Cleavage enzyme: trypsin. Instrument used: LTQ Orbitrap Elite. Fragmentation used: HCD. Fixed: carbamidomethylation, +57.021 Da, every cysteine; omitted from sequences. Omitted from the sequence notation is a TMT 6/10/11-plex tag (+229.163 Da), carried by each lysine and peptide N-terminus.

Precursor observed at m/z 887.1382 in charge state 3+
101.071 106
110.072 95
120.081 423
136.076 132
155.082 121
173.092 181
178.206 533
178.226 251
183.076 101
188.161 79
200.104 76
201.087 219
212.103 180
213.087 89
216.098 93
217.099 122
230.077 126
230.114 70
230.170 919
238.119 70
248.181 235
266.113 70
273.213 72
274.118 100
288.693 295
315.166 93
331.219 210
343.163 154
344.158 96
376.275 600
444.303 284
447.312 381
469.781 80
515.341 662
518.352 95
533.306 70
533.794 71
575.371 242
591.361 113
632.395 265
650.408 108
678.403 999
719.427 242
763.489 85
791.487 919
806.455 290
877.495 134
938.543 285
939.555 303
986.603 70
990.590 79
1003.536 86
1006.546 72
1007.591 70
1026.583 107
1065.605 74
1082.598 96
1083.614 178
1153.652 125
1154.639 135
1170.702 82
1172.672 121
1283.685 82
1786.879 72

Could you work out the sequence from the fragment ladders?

The precursor at m/z 887.1382, charge 3+, has a neutral mass of 2658.393 Da.

y series, C-terminal residue first, counted from water plus a proton (19.018):
y1 376.275: +357.257 = K(+229.16)
y2 447.312: +71.037 = A
y3 518.352: +71.040 = A
y4 575.371: +57.019 = G
y5 632.395: +57.024 = G
y6 719.427: +87.032 = S
y7 806.455: +87.028 = S
y8 877.495: +71.040 = A
y9 1006.546: +129.051 = E
MH+ exceeds the last y ion by 1652.85, corresponding to unidentified residues

b series, read from the N-terminus, beginning at a proton (1.007):
b1 331.219: +330.212 = T with the terminal +229.16
b2 444.303: +113.084 = L/I
b3 515.341: +71.038 = A
b4 678.403: +163.062 = Y
b5 791.487: +113.084 = L/I
b6 938.543: +147.056 = F
b8 1082.598: +144.055 = a gap that could be G + S
b9 1153.652: +71.054 = A

The complement of y 1006.546 lies 500.21 from b 1153.652: unidentified residues

Together the steps give TLAYLF<gap 144.055>A<gap 500.21>EASSGGAAK, with each open stretch written as its mass. Any L could be I.

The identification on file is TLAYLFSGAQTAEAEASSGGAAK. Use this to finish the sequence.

144.055 Da is SG, whose residues add up to 144.053.
500.21 Da is QTAEA, whose residues add up to 500.223.
Total: 2658.391 Da calculated, 2658.393 Da from the precursor.

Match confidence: confident
Assigned peaks:
m/z 678.403: b4
m/z 230.170: cleaved tag
m/z 791.487: b5
m/z 515.341: b3
m/z 376.275: y1
m/z 120.081: immonium F
m/z 447.312: y2
m/z 806.455: y7
m/z 938.543: b6
m/z 444.303: b2
m/z 632.395: y5
m/z 575.371: y4
m/z 719.427: y6
m/z 201.087: internal AE
m/z 331.219: b1
m/z 173.092: internal TA
m/z 212.103: internal QT-H2O
m/z 877.495: y8
m/z 136.076: immonium Y
m/z 1153.652: b9
m/z 155.082: internal TA-H2O
m/z 650.408: a4
m/z 101.071: immonium Q
m/z 183.076: internal AE-H2O
m/z 344.158: internal SGAQ
m/z 1082.598: b8
m/z 518.352: y3
m/z 216.098: internal SGA
m/z 763.489: a5
m/z 200.104: internal AQ
m/z 1006.546: y9
m/z 1007.591: b7-H2O
m/z 230.114: internal QT